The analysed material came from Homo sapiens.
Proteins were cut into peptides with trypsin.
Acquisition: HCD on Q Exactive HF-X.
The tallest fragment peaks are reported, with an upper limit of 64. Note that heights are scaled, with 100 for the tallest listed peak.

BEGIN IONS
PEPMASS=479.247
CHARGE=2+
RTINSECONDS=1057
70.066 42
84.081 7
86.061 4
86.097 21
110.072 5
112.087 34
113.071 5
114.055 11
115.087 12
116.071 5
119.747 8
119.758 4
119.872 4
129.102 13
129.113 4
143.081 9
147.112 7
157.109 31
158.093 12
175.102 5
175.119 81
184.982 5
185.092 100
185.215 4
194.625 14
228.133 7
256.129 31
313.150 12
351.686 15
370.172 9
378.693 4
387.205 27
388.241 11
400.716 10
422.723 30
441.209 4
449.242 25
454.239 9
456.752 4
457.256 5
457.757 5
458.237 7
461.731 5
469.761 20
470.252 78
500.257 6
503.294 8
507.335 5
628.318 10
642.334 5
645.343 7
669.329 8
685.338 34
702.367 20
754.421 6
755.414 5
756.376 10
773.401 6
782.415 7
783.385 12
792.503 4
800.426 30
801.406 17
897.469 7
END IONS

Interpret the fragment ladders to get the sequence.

Neutral precursor mass: 956.479 Da, from m/z 479.247 at charge 2+.

y series, C-terminal residue first, counted from water plus a proton (19.018):
y1 175.119: +156.101 = R
y3 388.241: +213.122 = maybe G + R, or N + V; order not shown
y 645.343: +257.102 = maybe A + W, or E + Q; order not shown
y 702.367: +57.024 = G
y 773.401: +71.034 = A
The last y ion falls 184.09 short of MH+, which corresponds to maybe P + S; order not shown

From a start of one proton (1.007), the b ions read from the N-terminal end:
b1 114.055: +113.048 = A with the terminal +42.01
b2 185.092: +71.037 = A
b3 256.129: +71.037 = A
b4 313.150: +57.021 = G
b5 370.172: +57.022 = G
b6 441.209: +71.037 = A

The complement of y 388.241 lies 129.04 from b 441.209: E

Reading, N- to C-terminus: [Acetyl]-AAAGGAE[213.122]R (unresolved stretches are given as masses).

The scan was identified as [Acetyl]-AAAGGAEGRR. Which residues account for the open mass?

213.122 = GR (calculated 213.123)
The whole peptide comes to 956.479 Da, against 956.479 measured.

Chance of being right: 0.99
Assigned peaks:
86.06: a1+
112.09: R-NH3 immonium
114.06: b1+
115.09: int(AA-CO)
129.11: R immonium
143.08: int(AA)
157.11: y1-H2O+
158.09: y1-NH3+
175.12: y1+
185.09: b2+
228.13: a3+
256.13: b3+
313.15: b4+
351.69: y7++
370.17: b5+
378.69: y8-NH3++
387.21: y8++
388.24: y3+
422.72: y9++
441.21: b6+
500.26: y4-NH3+
628.32: y6-NH3+
645.34: y6+
685.34: y7-NH3+
702.37: y7+
756.38: y8-NH3+
773.40: y8+
Apparently also in the isolation window: RPAETNLR, 2+, precursor 478.77. Ions: b4+ 454.24, y4+ 503.29, b6+ 669.33, b7+ 782.42, y7+ 800.43